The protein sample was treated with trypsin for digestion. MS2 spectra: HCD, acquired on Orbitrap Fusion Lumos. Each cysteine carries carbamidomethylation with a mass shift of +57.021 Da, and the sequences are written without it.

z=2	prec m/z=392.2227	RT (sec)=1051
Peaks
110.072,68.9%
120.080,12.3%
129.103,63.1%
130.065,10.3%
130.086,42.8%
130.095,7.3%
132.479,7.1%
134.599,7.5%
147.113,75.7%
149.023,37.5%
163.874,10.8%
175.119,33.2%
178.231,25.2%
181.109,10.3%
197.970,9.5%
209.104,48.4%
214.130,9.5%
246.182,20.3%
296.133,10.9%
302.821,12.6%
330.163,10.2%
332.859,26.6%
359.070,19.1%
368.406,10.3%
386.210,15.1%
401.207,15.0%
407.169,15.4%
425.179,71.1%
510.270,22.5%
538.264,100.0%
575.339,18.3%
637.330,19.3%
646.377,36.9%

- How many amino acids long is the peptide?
  Length: 7 residues.

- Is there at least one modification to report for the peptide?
  No, none.

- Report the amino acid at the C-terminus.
  K, that is, lysine.

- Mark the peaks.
  y1 at 147.113, y2 at 246.182, y5 at 575.339, y6 at 646.377, b2 at 209.104, b3 at 296.133, b4 at 425.179, b5 at 538.264, b6 at 637.330, y1-18 at 129.103, y1-17 at 130.086, b4-18 at 407.169, a2 at 181.109, a5 at 510.270, int(ASEI) at 401.207, immonium H at 110.072

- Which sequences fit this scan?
  HASEIVK
Confidence: 0.99
Could also be: n/a

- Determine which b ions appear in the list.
  b2, b3, b4, b5 and b6.

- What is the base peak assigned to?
  Ion: b5. m/z: 538.264. Corresponds to the first 5 residues (HASEI), charge 1+.